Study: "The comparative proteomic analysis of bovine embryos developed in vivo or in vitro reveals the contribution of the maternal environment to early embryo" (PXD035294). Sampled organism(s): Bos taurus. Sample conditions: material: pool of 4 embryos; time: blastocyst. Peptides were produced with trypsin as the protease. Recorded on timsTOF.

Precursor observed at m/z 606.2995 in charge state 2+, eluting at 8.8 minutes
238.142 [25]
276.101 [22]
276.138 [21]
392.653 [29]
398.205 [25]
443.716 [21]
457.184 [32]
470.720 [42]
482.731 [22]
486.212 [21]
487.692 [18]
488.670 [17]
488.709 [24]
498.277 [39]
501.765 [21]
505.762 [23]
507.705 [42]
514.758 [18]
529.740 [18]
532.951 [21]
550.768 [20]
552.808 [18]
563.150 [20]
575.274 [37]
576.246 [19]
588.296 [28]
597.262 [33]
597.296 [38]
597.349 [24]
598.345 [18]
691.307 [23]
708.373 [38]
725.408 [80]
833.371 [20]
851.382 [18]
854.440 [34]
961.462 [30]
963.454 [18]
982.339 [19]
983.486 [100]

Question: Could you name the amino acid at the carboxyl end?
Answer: R (arginine).

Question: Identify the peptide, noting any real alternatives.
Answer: EVEEQVHSVR, probability 0.99

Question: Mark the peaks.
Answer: {"498.277": "y4", "597.262": "b5-H2O", "597.296": "precursor-H2O(2+)", "597.349": "y5", "708.373": "y6-NH3", "725.408": "y6", "833.371": "b7-H2O", "851.382": "b7", "854.440": "y7", "983.486": "y8"}

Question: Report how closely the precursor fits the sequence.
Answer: Using the theoretical m/z of 606.3044, one obtains an error of -8.1 ppm.

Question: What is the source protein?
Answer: Kinesin-like protein (KIF2C, A0AAF6DLX8), residues 166 to 175.

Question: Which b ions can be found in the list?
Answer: b7.

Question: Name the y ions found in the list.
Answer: y4, y5, y6, y7 and y8.